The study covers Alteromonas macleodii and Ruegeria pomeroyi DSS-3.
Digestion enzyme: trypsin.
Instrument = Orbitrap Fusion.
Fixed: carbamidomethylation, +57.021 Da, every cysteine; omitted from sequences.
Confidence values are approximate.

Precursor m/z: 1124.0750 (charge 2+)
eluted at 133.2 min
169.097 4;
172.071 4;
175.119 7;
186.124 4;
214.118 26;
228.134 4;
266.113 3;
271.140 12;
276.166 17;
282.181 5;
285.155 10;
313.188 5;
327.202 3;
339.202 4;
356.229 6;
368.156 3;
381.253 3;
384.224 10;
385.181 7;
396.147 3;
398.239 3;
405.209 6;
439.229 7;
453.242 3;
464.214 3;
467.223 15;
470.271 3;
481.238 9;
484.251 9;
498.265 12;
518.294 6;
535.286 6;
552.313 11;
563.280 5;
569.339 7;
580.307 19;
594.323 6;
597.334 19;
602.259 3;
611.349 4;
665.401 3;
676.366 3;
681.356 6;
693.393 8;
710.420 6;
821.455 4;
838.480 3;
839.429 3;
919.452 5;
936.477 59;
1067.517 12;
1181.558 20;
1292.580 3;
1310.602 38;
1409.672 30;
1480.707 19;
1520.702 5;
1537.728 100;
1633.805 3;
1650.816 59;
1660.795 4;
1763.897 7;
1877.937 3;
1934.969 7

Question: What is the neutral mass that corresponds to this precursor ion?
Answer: First m/z − 1.00728, then × 2: 2246.135 Da.

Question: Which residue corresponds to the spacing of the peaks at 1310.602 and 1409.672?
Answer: It works out to 99.070, which fits valine (V) (residue mass 99.068).

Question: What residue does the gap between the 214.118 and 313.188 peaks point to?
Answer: Observed difference: 99.070. Matching residue: valine (V). Residue mass: 99.068.

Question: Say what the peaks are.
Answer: y1 +R at 175.12; y2 +T at 276.17; y3 +E at 405.21; y4 +L at 518.29; y5 +Y at 681.36; y7 +GT at 839.43; y8 +P at 936.48; y9 +M at 1067.52; y10 +N at 1181.56; y11 +E at 1310.60; y12 +V at 1409.67; y13 +A at 1480.71; y14 +G at 1537.73; y15 +I at 1650.82; y16 +I at 1763.90; y17 +N at 1877.94; y18 +G at 1934.97; b2 +VN at 214.12; b3 +V at 313.19; b5 +GN at 484.25; b6 +I at 597.33; b7 +I at 710.42; b9 +GA at 838.48; y8-NH3 at 919.45; y14-NH3 at 1520.70; b5-NH3 at 467.22; b6-NH3 at 580.31; b7-NH3 at 693.39; b9-NH3 at 821.46; a2 at 186.12; a6 at 569.34; int. GN at 172.07; int. NI at 228.13; int. NVG at 271.14; int. GNI at 285.16; int. VGNI at 384.22; int. NVGN at 385.18; int. GNII at 398.24

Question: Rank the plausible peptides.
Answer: VNVGNIIGAVENMPGTYLETR
Assignment confidence: 99%

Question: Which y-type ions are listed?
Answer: y1, y2, y3, y4, y5, y7, y8, y9, y10, y11, y12, y13, y14, y15, y16, y17 and y18.